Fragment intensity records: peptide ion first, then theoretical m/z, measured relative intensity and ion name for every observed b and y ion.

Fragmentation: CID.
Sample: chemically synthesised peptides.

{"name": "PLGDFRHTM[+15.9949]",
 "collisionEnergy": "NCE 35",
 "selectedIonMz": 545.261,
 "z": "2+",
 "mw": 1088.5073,
 "mz_array": [166.053, 211.144, 267.101, 268.166, 354.168, 383.193, 404.160, 411.682, 412.214, 440.193, 462.738, 496.735, 530.261, 560.261, 686.362, 707.329, 822.356, 823.421, 879.378, 924.469, 992.462],
 "intensity_array": [11, 25, 20, 8, 13, 56, 9, 1, 5, 57, 36, 61, 5, 10, 13, 68, 10, 31, 100, 17, 11],
 "annotation": ["y1", "b2", "y2", "b3", "y5++", "b4", "y3", "y6++", "b7++", "y7++", "b8++", "y8++", "b5", "y4", "b6", "y5", "y6", "b7", "y7", "b8", "y8"]}

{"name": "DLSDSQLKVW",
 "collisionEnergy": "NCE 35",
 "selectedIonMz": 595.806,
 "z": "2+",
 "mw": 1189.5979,
 "mz_array": [205.097, 229.118, 304.166, 316.150, 380.721, 431.177, 432.261, 438.235, 444.227, 481.751, 493.761, 518.209, 538.293, 545.345, 646.268, 673.403, 759.352, 760.435, 875.462, 887.447, 962.494, 986.515],
 "intensity_array": [42, 6, 28, 10, 1, 4, 19, 2, 5, 13, 20, 6, 4, 16, 6, 4, 25, 13, 6, 31, 13, 100],
 "annotation": ["y1", "b2", "y2", "b3", "y6++", "b4", "y3", "y7++", "b8++", "y8++", "b9++", "b5", "y9++", "y4", "b6", "y5", "b7", "y6", "y7", "b8", "y8", "b9"]}

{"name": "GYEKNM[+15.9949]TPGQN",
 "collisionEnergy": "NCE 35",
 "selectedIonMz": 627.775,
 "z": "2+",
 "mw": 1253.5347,
 "mz_array": [261.119, 318.141, 415.194, 497.719, 561.748, 777.320, 840.356, 937.408, 994.430, 1122.488],
 "intensity_array": [2, 2, 95, 3, 64, 1, 100, 1, 6, 3],
 "annotation": ["y2", "y3", "y4", "b9++", "b10++", "y7", "b7", "b8", "b9", "b10"]}

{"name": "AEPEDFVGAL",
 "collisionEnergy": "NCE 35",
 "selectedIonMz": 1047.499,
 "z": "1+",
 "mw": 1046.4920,
 "mz_array": [506.297, 542.209, 621.324, 689.278, 750.367, 788.346, 845.368, 847.420, 916.405],
 "intensity_array": [4, 3, 2, 15, 1, 64, 24, 74, 100],
 "annotation": ["y5", "b5", "y6", "b6", "y7", "b7", "b8", "y8", "b9"]}

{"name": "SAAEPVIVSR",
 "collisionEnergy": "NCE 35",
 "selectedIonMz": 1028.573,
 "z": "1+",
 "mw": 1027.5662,
 "mz_array": [359.156, 361.219, 474.303, 555.277, 668.361, 670.425, 767.430, 799.467, 870.504],
 "intensity_array": [1, 2, 2, 5, 4, 100, 4, 2, 4],
 "annotation": ["b4", "y3", "y4", "b6", "b7", "y6", "b8", "y7", "y8"]}